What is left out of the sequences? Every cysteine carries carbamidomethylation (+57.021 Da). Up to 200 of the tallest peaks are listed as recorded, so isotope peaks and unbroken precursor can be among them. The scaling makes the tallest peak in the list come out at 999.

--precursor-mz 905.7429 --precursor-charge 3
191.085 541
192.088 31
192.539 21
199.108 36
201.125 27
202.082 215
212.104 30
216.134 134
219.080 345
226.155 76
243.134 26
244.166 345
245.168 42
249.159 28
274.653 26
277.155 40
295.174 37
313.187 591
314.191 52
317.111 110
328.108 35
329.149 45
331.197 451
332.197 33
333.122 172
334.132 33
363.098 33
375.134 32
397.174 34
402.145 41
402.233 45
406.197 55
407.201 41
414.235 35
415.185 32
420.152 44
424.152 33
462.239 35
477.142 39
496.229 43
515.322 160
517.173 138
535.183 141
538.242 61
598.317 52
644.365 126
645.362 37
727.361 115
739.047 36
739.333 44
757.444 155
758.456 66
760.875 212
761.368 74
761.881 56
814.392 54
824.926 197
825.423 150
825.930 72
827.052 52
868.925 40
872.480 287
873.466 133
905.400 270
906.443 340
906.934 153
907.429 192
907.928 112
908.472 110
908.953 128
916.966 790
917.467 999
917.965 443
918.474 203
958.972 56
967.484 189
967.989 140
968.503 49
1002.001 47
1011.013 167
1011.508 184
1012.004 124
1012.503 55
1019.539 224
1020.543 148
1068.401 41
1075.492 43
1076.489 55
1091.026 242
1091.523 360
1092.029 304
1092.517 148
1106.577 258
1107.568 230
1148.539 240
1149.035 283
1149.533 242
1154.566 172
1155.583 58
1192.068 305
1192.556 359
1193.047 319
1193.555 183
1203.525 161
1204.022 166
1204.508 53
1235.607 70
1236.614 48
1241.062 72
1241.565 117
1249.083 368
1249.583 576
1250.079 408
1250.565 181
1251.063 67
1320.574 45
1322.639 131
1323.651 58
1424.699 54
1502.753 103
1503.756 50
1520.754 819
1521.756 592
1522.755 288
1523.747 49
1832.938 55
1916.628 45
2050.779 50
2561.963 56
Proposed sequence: SMNSDCSTPSKPTSESFDLELASPK
Certainty: 0.99
Close rivals: none close
PTMs: only the fixed ones
Molecular formula: C112H179N29O45S2
Monoisotopic mass: 2714.2051 Da
Error: +0.6 ppm
Share of listed intensity explained: 74%
Bonds covered: 20 of 24
Protein: Dedicator of cytokinesis protein 2 (DOCK2, Q92608)
Position in protein: 1650-1674
Order not shown by the fragments: S1-M2, P9-S10, P12-T13, P24-K25
Ion assignments:
y2 +PK 244.166
y3 +S 331.197
y4 +A 402.233
y5 +L 515.322
y6 +E 644.365
y7 +L 757.444
y8 +D 872.480
y9 +F 1019.539
y10 +S 1106.577
y11 +E 1235.607
y12 +S 1322.639
y14 +PT 1520.754
y14 2+ 760.875
y15 2+ +K 824.926
y17 +PS 1832.938
y17 2+ 916.966
y18 2+ +T 967.484
y19 2+ +S 1011.013
y20 2+ +C 1091.026
y21 2+ +D 1148.539
y22 2+ +S 1192.068
y23 2+ +N 1249.083
b2 +SM 219.080
b3 +N 333.122
b4 +S 420.152
b5 +D 535.183
y2-H2O 226.155
y3-H2O 313.187
y5-H2O 2+ 249.159
y14-H2O 1502.753
y17-NH3 2+ 908.472
y18-NH3 2+ 958.972
y19-H2O 2+ 1002.001
b4-H2O 402.145
b5-H2O 517.173
a2 191.085
internal-TP 199.108
internal-NS 202.082
internal-SK 216.134
internal-LE 243.134
internal-NSD 317.111
internal-SDC 363.098
internal-TPSK 414.235
internal-PTSE 415.185
internal-NSDC 477.142
internal-PSKPTS 598.317
a2 isotope 192.088
y2 isotope 245.168
y3-H2O isotope 314.191
y15 2+ isotope 825.423
y15 2+ 2nd isotope 825.930
y17 2+ isotope 917.467
y17 2+ 2nd isotope 917.965
y17 2+ 3rd isotope 918.474
y18 2+ isotope 967.989
y19 2+ isotope 1011.508
y19 2+ 2nd isotope 1012.004
y19 2+ 3rd isotope 1012.503
y9 isotope 1020.543
y20 2+ isotope 1091.523
y20 2+ 2nd isotope 1092.029
y21 2+ isotope 1149.035
y21 2+ 2nd isotope 1149.533
y11 isotope 1236.614
y23 2+ isotope 1249.583
y23 2+ 2nd isotope 1250.079
y12 isotope 1323.651
y14-H2O isotope 1503.756
y14 isotope 1521.756
y14 2nd isotope 1522.755
y14 3rd isotope 1523.747

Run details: The sample under study is from Homo sapiens. Sample details: material: peripheral blood mononuclear cell nuclear extract; treatment: none (nuclear proteome); extract: nuclear extract, FASP digest; method: label-free, SAX fractionation; fraction: SAX pH 4. Fragmentation technique: HCD.